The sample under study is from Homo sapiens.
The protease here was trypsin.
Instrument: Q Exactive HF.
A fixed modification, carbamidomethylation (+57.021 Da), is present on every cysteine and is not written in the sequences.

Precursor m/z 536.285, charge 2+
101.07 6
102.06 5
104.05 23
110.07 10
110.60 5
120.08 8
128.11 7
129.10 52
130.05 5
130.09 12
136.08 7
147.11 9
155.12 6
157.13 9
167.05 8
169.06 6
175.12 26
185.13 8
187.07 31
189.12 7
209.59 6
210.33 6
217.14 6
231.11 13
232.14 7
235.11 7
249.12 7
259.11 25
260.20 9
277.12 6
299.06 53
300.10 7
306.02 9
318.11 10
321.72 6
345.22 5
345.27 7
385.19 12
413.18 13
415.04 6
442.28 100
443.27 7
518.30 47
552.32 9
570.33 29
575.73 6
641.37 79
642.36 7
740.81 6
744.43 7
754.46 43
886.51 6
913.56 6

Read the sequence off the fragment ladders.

For the precursor at m/z 536.285 in charge state 2+, the neutral mass is 1070.555 Da.

The y series is read from the C-terminus and starts from water plus a proton (19.018):
y1 175.12: +156.10 = R
y2 232.14: +57.02 = G
y4 442.28: +210.14 = maybe L/I + P; order not shown
y5 570.33: +128.05 = Q
y6 641.37: +71.04 = A
y7 754.46: +113.09 = L/I
Taking the last y ion from MH+ leaves 317.10 = maybe M + W; order not shown

b ladder (N-terminus first), start = proton (1.007):
b ion 187.07: +186.06 = maybe W, or A + D, or E + G; order not shown
b ion 318.11: +131.04 = M

That gives <gap 186.06>MLAQ<gap 210.14>GR; these steps do not settle the rest. L stands for leucine or isoleucine, which have the same mass.

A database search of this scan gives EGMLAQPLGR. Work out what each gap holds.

- EG: calculated 186.064, observed 186.06
- PL: calculated 210.137, observed 210.14
Total: 1070.554 Da calculated, 1070.555 Da from the precursor.

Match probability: 0.99
Interpreted peaks: {"442.28": "y4", "641.37": "y6", "754.46": "y7", "187.07": "b2", "570.33": "y5", "175.12": "y1", "104.05": "immonium M", "413.18": "b4-H2O", "318.11": "b3", "157.13": "internal LA-CO", "185.13": "internal LA", "232.14": "y2", "300.10": "b3-H2O", "101.07": "immonium Q", "169.06": "b2-H2O", "102.06": "a1"}